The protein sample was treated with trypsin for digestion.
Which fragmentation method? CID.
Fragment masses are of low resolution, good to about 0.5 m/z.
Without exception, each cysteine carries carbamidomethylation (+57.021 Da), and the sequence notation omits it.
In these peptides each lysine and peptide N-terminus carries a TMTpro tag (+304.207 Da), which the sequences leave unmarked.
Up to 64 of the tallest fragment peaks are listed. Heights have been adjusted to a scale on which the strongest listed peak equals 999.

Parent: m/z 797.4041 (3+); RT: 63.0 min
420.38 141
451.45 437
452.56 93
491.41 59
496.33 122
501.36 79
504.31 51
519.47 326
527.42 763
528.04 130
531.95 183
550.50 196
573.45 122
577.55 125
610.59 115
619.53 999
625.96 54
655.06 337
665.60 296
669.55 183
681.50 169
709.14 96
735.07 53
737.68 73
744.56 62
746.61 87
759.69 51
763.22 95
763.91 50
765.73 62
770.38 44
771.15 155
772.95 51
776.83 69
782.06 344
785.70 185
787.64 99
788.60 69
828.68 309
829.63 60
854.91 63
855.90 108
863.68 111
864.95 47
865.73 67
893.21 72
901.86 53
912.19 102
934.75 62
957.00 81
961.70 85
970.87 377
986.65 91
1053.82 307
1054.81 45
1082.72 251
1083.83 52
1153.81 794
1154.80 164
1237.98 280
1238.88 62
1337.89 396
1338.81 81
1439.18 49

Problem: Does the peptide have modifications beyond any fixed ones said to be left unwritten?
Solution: No modification to report.

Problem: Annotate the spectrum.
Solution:
* 451.45 = y1
* 527.42 = y7++
* 550.50 = y2
* 577.55 = b8++
* 610.59 = y9-H2O++
* 619.53 = y9++
* 625.96 = b9++
* 655.06 = y10++
* 665.60 = y3
* 669.55 = b10++
* 681.50 = b3
* 709.14 = b11-H2O++
* 735.07 = y11++
* 737.68 = b12-H2O++
* 746.61 = b12++
* 782.06 = b13++
* 828.68 = y4
* 829.63 = y4 13C
* 855.90 = y14++
* 863.68 = b14++
* 865.73 = b5
* 912.19 = b15-H2O++
* 970.87 = b16++
* 1053.82 = y7
* 1054.81 = y7 13C
* 1082.72 = b7
* 1083.83 = b7 13C
* 1153.81 = b8
* 1154.80 = b8 13C
* 1237.98 = y9
* 1238.88 = y9 13C
* 1337.89 = b10
* 1338.81 = b10 13C

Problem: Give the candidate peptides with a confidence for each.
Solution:
1) FNDPSGCAPSPGAYDVK [0.99]